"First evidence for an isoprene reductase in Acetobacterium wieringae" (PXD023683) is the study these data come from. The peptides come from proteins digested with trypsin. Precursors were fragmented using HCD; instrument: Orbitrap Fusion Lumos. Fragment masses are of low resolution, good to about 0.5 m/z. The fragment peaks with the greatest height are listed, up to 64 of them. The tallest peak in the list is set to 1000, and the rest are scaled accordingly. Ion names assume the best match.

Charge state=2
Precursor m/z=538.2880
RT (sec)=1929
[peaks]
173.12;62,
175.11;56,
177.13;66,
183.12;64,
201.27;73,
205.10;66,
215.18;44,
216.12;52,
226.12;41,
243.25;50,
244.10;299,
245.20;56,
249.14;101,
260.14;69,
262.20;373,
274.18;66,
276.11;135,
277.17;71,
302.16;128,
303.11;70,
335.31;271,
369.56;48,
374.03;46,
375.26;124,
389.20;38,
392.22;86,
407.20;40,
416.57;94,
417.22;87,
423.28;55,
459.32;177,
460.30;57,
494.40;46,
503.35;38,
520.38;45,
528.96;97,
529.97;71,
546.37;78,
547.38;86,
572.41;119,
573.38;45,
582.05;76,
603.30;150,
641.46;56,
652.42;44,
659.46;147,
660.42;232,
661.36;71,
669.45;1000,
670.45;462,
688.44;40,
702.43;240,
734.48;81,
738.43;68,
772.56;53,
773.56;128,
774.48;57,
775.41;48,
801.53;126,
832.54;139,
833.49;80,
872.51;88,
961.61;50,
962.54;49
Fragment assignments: no ion series assigned
Candidate: none found
Neutral mass: 1074.561 Da